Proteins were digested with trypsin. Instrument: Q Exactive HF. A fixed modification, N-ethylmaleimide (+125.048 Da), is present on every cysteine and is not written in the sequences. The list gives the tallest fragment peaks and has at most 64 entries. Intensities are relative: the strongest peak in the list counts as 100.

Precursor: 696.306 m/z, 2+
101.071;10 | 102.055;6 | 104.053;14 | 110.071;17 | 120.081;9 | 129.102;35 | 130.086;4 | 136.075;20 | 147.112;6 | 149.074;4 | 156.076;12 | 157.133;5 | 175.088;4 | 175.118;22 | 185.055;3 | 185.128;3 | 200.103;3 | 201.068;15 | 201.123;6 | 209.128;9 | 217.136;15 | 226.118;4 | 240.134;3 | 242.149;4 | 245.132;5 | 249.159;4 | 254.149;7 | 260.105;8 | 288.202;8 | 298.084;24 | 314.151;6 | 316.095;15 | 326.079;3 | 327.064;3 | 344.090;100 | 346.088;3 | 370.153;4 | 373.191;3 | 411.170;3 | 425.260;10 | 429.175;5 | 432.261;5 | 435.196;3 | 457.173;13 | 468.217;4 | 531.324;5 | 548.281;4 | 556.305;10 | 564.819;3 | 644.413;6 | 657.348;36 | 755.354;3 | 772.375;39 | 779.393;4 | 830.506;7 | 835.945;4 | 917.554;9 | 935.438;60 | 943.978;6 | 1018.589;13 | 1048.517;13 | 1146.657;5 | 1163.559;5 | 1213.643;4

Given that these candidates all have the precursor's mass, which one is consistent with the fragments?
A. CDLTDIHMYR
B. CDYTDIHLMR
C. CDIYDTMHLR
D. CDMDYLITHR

C fits best. Match counts for b and y ions: 7 for A, 5 for B, 10 for C and 4 for D.

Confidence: near certain
Fragment assignments: 175.12 (y1); 288.20 (y2); 425.26 (y3); 556.31 (y4); 657.35 (y5); 772.38 (y6); 935.44 (y7); 1048.52 (y8); 344.09 (b2); 457.17 (b3); 755.35 (y6-NH3); 326.08 (b2-H2O); 201.07 (a1); 316.10 (a2); 429.18 (a3); 370.15 (TMH internal); 104.05 (immonium M); 110.07 (immonium H); 136.08 (immonium Y)